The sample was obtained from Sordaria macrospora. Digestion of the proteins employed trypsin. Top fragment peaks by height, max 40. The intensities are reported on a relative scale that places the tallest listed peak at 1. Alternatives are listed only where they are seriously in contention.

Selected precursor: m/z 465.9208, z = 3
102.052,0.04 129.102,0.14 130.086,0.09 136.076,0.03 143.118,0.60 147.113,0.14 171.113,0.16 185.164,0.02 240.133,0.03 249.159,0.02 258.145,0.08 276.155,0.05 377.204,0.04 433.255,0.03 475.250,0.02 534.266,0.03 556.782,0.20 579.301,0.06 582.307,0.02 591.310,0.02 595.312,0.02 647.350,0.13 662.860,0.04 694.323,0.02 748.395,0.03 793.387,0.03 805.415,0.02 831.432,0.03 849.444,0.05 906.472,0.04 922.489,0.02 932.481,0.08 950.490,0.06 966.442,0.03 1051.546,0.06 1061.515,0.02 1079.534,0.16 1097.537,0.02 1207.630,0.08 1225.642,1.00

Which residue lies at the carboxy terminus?
K (lysine).

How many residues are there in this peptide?
12 residues long.

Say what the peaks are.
[(147.11, "y1"), (276.16, "y2"), (377.20, "y3"), (579.30, "y5"), (694.32, "y6"), (793.39, "y7"), (475.25, "y8^2"), (556.78, "y9^2"), (1225.64, "y10"), (662.86, "y11^2"), (171.11, "b2"), (129.10, "y1-H2O"), (130.09, "y1-NH3"), (258.15, "y2-H2O"), (1207.63, "y10-H2O"), (143.12, "a2"), (433.26, "internal LYR"), (534.27, "internal YRVD"), (136.08, "Y immonium")]

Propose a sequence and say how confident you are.
AVLYRVDTTTEK
Estimated confidence: very high

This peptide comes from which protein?
Uncharacterized protein (SMACR_09071, A0A8S9A269), residues 181 to 192.

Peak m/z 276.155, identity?
m/z 276.155 = y2; the last 2 residues (EK), charge 1+.

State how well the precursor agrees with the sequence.
m/z calculated: 465.9208. Resulting error: 0.0 ppm.